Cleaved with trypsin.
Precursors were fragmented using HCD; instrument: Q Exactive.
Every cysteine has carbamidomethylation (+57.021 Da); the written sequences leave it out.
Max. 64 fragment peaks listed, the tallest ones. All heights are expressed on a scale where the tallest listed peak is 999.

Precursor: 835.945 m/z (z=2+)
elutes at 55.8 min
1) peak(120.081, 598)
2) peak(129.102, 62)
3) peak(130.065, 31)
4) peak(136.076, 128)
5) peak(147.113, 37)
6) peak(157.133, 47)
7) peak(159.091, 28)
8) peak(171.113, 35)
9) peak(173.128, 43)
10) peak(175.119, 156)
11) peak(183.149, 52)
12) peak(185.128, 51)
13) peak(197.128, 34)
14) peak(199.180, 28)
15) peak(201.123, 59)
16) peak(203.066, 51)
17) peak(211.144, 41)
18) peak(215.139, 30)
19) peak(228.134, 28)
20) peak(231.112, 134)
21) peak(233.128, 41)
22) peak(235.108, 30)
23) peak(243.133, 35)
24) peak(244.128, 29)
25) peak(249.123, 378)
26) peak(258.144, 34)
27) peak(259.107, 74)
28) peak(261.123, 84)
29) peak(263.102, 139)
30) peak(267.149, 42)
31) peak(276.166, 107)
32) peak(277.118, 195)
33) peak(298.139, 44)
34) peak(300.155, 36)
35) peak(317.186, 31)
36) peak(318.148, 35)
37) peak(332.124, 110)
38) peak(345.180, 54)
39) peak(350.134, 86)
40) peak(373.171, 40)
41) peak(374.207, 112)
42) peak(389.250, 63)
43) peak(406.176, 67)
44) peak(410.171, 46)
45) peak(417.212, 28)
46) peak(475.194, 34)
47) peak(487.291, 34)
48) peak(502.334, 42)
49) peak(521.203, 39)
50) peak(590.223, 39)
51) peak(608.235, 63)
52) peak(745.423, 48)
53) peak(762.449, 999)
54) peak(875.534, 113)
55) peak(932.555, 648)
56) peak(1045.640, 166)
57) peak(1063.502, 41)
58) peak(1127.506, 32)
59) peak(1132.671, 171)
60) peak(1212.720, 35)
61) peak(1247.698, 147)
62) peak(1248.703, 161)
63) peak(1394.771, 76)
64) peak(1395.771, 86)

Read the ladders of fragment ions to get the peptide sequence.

At charge 2+, a precursor m/z of 835.945 gives a neutral mass of 1669.875 Da.

y ladder, read from the C-terminal end, beginning with water plus a proton (19.018):
y1 175.119: +156.101 = R
y2 276.166: +101.047 = T
y3 389.250: +113.084 = L/I
y4 502.334: +113.084 = L/I
y6 762.449: +260.115 = maybe L/I + M(+15.99), or P + Y; order not shown
y7 875.534: +113.085 = L/I
y8 932.555: +57.021 = G
y9 1045.640: +113.085 = L/I
y10 1132.671: +87.031 = S
y11 1247.698: +115.027 = possibly D
y12 1394.771: +147.073 = F
Difference between MH+ and the last y ion: 276.11 = maybe E + F; order not shown

Putting the steps together: {276.11}F{115.027}SLGL{260.115}LLTR. This is not a full sequence. Leu and Ile weigh the same, so both are written L.

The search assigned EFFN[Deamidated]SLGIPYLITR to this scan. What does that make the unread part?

The gap of 276.11 is EF, calculated 276.111.
The gap of 115.027 is N[Deamidated], calculated 115.027.
The gap of 260.115 is PY, calculated 260.116.
Its calculated mass is 1669.872 Da, and the precursor gives 1669.875.

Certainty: 99%
Ion assignments:
  120.081 immonium F
  136.076 immonium Y
  171.113 LG internal
  173.128 SL-CO internal
  175.119 y1
  183.149 IP-CO internal
  197.128 IT-H2O internal
  201.123 SL internal
  203.066 N[Deamidated]S internal
  211.144 IP internal
  215.139 IT internal
  233.128 PY-CO internal
  235.108 FN[Deamidated]-CO internal
  249.123 a2
  258.144 SLG internal
  259.107 b2-H2O
  261.123 PY internal
  263.102 FN[Deamidated] internal
  276.166 y2
  277.118 b2
  332.124 FN[Deamidated]S-H2O internal
  350.134 FN[Deamidated]S internal
  373.171 N[Deamidated]SLG internal
  374.207 IPY internal
  389.250 y3
  406.176 b3-H2O
  410.171 FFN[Deamidated] internal
  487.291 IPYL internal
  502.334 y4
  521.203 b4-H2O
  608.235 b5-H2O
  745.423 y6-NH3
  762.449 y6
  875.534 y7
  932.555 y8
  1045.640 y9
  1132.671 y10
  1247.698 y11
  1248.703 y11 iso1
  1394.771 y12
  1395.771 y12 iso1